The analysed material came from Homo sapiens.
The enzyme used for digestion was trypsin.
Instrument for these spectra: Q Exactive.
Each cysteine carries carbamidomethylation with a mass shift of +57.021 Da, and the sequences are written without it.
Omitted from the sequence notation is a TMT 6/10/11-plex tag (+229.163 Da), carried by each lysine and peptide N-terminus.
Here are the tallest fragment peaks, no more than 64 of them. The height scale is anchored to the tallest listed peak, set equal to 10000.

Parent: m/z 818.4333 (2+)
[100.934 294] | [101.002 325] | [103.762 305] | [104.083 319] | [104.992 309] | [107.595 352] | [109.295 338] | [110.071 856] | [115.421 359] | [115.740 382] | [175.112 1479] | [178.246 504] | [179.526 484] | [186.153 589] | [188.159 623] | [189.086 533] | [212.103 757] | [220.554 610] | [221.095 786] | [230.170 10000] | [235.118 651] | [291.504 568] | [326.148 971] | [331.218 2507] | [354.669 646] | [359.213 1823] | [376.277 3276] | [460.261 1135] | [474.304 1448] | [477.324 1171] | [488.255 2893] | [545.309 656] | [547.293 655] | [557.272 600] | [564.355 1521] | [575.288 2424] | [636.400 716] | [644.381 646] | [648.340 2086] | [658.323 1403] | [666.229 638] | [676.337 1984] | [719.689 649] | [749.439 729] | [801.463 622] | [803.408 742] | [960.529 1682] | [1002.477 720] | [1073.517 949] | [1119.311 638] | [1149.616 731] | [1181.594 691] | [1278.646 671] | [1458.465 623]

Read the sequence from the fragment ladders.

For precursor m/z 818.4333 and charge 2+: neutral mass 1634.852 Da.

The y ladder begins at 19.018 (water plus a proton) and is read from the C-terminus:
y1 376.277: +357.259 = K(+229.16)
y2 477.324: +101.047 = T
y3 564.355: +87.031 = S
y5 749.439: +185.084 = a gap consistent with A + N, or G + Q
y7 960.529: +211.090 = a gap consistent with N + P
End of the y ladder to MH+: 675.33 = a gap, left open

From the N-terminus, the b series, with one proton (1.007) as its origin:
b1 359.213: +358.206 = E with the terminal +229.16
b2 488.255: +129.042 = E
b3 575.288: +87.033 = S
b4 676.337: +101.049 = T

From these steps alone: EEST[211.090][185.084]STK.

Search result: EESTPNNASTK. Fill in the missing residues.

PN weighs 211.096, for the gap of 211.090.
NA weighs 185.080, for the gap of 185.084.
Its calculated mass is 1634.852 Da, and the precursor gives 1634.852.

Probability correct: 99%
Fragment matches: 230.170 (tag ion) | 376.277 (y1+) | 488.255 (b2+) | 331.218 (a1+) | 575.288 (b3+) | 648.340 (a4+) | 676.337 (b4+) | 359.213 (b1+) | 960.529 (y7+) | 564.355 (y3+) | 658.323 (b4-H2O+) | 477.324 (y2+) | 460.261 (a2+) | 326.148 (internal PNN) | 749.439 (y5+) | 547.293 (a3+) | 557.272 (b3-H2O+)